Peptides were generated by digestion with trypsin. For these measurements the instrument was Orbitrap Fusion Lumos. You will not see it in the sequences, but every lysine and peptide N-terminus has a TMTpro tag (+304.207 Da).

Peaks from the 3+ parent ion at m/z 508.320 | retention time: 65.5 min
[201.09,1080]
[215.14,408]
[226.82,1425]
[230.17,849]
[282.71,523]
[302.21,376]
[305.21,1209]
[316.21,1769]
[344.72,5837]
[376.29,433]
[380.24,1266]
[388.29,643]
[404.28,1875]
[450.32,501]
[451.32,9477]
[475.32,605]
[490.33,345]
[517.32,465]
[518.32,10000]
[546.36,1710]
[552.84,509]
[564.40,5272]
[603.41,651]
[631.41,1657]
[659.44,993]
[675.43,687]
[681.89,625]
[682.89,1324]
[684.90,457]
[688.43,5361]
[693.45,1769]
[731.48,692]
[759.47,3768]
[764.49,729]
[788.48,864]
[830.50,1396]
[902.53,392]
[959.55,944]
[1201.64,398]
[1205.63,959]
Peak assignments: y1+ (451.32), y2+ (564.40), y2++ (282.71), y3+ (693.45), y4+ (764.49), b1+ (404.28), b2+ (518.32), b3+ (631.41), b4+ (688.43), b5+ (759.47), b6+ (830.50), b7+ (959.55), y3-H2O+ (675.43), a1+ (376.29), a2+ (490.33), a3+ (603.41), a5+ (731.48), internal AE (201.09), whole tag (305.21)
Hits:
1. VNIGAAELK - high
Share of listed intensity explained: 68%; Bonds covered: 8 of 8; Measured neutral mass: 1521.938 Da